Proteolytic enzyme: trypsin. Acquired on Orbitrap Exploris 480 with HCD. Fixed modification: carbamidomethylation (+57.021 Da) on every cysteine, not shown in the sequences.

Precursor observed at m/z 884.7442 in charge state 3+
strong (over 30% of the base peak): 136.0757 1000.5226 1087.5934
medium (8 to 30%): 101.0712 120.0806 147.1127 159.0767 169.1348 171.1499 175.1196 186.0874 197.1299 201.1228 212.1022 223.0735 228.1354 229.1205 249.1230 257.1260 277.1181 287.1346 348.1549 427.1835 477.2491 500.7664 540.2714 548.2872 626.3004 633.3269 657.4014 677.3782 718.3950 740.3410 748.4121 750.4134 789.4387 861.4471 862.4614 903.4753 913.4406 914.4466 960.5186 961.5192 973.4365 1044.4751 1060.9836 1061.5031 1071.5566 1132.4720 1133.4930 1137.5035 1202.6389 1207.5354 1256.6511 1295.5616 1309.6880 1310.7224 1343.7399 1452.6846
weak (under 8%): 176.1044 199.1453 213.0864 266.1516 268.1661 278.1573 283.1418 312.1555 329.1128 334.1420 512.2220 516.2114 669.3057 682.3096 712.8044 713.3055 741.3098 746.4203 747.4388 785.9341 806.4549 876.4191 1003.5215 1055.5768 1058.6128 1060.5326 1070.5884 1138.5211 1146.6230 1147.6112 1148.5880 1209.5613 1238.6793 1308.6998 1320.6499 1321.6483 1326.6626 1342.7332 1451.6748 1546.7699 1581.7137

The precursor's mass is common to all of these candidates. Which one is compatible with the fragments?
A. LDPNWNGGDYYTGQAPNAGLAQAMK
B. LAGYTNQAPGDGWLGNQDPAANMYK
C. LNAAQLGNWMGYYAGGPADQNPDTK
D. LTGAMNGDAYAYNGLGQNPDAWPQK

Candidate A. In terms of matched b and y ions, the counts are 15 for A, 2 for B, 2 for C and 1 for D.

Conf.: 99%
Peak assignments: 147.1127 (y1) | 278.1573 (y2) | 477.2491 (y4) | 548.2872 (y5) | 718.3950 (y7) | 789.4387 (y8) | 903.4753 (y9) | 1000.5226 (y10) | 500.7664 (y10++) | 1071.5566 (y11) | 1256.6511 (y13) | 229.1205 (b2) | 626.3004 (b5) | 740.3410 (b6) | 1132.4720 (b10) | 201.1228 (a2) | 257.1260 (internal GQA) | 283.1418 (internal APN) | 287.1346 (internal TGQ) | 101.0712 (imm(Q)) | 136.0757 (imm(Y))
Likely interfering peptide: FEAANPDVDIEMIYAPHDAYNEK (3+, m/z 884.73): 277.1181 (b2) | 348.1549 (b3) | 973.4365 (y8) | 1044.4751 (y9) | 1207.5354 (y10) | 1451.6748 (y12)